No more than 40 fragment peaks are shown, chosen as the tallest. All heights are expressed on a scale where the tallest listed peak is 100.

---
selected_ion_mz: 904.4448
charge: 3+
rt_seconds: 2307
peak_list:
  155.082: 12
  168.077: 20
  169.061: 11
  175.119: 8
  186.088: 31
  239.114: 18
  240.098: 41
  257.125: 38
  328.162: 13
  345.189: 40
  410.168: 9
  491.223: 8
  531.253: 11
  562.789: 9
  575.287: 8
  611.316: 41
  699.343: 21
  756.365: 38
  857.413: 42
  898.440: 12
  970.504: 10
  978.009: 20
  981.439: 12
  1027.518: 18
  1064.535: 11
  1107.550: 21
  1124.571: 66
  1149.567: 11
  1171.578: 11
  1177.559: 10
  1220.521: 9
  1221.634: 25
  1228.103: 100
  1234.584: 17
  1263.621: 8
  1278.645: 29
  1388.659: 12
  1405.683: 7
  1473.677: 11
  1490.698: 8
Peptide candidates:
#1 QGAP[+15.9949]GASGDRGPP[+15.9949]GPVGPPGLTGPAGEP[+15.9949]GR (0.65)
Measured neutral mass: 2710.313 Da
Assignments: {"y27²⁺": 1228.103, "y12": 1124.571, "y9": 857.413, "y13²⁺": 611.316, "b3-NH3": 240.098, "y3": 345.189, "y8": 756.365, "b3": 257.125, "b2": 186.088, "y14": 1278.645, "y13": 1221.634, "y24²⁺": 1107.550, "y7": 699.343, "y21²⁺": 978.009, "b2-H2O": 168.077, "y11": 1027.518, "b3-H2O": 239.114, "y3-NH3": 328.162, "precursor-H2O³⁺": 898.440, "internal GP": 155.082, "y26²⁺": 1171.578, "y5": 531.253, "b2-NH3": 169.061, "b17-NH3": 1473.677, "y10": 970.504, "b5-NH3": 410.168, "y12²⁺": 562.789, "b14-NH3": 1220.521, "y28²⁺": 1263.621, "y1": 175.119, "b17": 1490.698}

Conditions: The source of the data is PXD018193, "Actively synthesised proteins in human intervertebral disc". In terms of species, the sample is from Homo sapiens. Sample conditions: material: nucleus pulposus; treatment: ex vivo explant culture with heavy arginine and lysine in hypoxia (1% oxygen); time: 7 days; medium: arginine- and lysine-free alpha-MEM with 10% dialysed FBS, Arg6 and Lys4. Peptides were generated by digestion with trypsin. Acquisition: HCD on Orbitrap Fusion Lumos.